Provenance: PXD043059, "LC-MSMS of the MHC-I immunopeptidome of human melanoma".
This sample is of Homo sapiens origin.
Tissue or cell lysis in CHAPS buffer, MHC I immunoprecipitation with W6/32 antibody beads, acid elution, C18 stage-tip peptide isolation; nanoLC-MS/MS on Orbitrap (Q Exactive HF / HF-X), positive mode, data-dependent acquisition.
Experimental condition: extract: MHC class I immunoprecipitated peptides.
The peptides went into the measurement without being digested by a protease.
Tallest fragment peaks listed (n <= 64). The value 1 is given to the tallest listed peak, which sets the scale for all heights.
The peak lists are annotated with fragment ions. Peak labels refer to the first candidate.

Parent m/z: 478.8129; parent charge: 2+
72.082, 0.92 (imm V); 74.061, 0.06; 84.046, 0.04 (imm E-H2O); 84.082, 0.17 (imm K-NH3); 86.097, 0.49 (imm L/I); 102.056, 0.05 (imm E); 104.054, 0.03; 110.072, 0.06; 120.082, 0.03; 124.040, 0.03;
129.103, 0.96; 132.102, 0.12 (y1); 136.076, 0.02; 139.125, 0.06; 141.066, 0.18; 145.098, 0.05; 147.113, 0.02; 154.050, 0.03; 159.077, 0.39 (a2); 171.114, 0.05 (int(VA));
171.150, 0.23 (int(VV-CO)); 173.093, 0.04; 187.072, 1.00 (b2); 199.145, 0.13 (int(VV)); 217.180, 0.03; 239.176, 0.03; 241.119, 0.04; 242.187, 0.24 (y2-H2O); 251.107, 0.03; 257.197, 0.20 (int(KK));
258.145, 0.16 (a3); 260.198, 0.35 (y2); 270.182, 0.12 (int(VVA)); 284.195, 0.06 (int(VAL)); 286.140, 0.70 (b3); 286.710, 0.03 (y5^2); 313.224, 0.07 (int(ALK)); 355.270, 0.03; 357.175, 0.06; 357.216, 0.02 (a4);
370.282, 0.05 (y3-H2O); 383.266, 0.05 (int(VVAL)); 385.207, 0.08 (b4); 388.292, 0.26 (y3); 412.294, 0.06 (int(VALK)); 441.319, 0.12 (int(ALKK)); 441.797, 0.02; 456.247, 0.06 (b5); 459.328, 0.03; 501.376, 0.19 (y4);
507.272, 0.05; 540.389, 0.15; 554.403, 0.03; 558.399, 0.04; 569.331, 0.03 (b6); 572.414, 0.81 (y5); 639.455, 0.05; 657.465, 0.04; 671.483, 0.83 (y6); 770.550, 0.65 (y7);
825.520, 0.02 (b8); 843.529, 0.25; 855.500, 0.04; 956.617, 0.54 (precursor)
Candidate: GEVVALKKI
How sure: 90%
Alternatives: GEVVAIKKI, 5%
Leucine and isoleucine cannot be told apart here.
Modified residues: none
Elemental formula: C44H81N11O12
Theoretical neutral mass: 955.6066 Da
Share of listed intensity explained: 79%
Bonds covered: 7 of 8
Residues whose order the peaks leave open: G1-E2